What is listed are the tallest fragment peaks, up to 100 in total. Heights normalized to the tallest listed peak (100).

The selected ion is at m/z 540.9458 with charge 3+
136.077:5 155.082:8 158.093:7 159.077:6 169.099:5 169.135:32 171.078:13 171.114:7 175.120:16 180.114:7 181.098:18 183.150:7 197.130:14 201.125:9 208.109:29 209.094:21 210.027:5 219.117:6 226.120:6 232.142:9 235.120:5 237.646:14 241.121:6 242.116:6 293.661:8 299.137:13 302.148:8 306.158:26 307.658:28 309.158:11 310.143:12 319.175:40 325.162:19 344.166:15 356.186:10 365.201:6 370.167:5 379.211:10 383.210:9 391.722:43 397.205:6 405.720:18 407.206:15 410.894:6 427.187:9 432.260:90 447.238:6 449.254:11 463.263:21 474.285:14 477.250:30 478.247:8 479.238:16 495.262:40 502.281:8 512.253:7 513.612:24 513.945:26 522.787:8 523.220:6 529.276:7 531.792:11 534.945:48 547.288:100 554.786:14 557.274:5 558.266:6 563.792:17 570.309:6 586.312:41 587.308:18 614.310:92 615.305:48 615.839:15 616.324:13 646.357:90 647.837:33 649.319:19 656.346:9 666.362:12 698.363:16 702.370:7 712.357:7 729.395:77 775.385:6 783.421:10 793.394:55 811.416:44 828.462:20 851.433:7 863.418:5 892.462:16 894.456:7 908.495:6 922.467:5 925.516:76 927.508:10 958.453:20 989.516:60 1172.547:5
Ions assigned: 175.120 -> y1; 232.142 -> y2; 319.175 -> y3; 432.260 -> y4; 547.288 -> y5; 646.357 -> y6; 793.394 -> y7; 892.462 -> y8; 989.516 -> y9; 563.792 -> y10^2; 647.837 -> y12^2; 698.363 -> y13^2; 226.120 -> b2; 495.262 -> b5; 158.093 -> y1-17; 302.148 -> y3-17; 529.276 -> y5-18; 729.395 -> y7-64; 775.385 -> y7-18; 828.462 -> y8-64; 925.516 -> y9-64; 531.792 -> y10-64^2; 554.786 -> y10-18^2; 615.839 -> y12-64^2; 666.362 -> y13-64^2; 208.109 -> b2-18; 209.094 -> b2-17; 309.158 -> b3-18; 310.143 -> b3-17; 477.250 -> b5-18; 614.310 -> b6-18; 307.658 -> b6-18^2; 356.186 -> b7-18^2; 811.416 -> b8-17; 405.720 -> b8-18^2; 958.453 -> b9-17; 479.238 -> b9-18^2; 1172.547 -> b11-17; 534.945 -> prec-18^3; 169.099 -> internal PA; 169.135 -> internal PV-28; 197.130 -> internal PV; 201.125 -> internal LS; 235.120 -> internal HP; 306.158 -> internal PAH; 344.166 -> internal PVM[Oxidation]; 407.206 -> internal TPAH; 502.281 -> internal PAHPV; 558.266 -> internal PVM[Oxidation]VD; 649.319 -> internal PAHPVM[Oxidation]
Rank 1: QPTPAHPVM[Oxidation]VDLSGR - firm
Chemical formula: C69H113N21O22S | Explained intensity: 70% | Protein: Laminin subunit alpha-3 (LAMA3, Q16787) | Location: 926-940 | Organism: Homo sapiens | Precursor neutral mass: 1619.816 Da | Order not shown by the fragments: Q1-P2, P4-A5

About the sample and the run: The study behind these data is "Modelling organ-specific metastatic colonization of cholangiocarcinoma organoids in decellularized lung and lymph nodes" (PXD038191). Sample species: Homo sapiens. The sample: material: decellularized lung tissue. The proteins were cleaved with trypsin. The peptide ions were fragmented by HCD; the mass spectrometer was Orbitrap Fusion Lumos.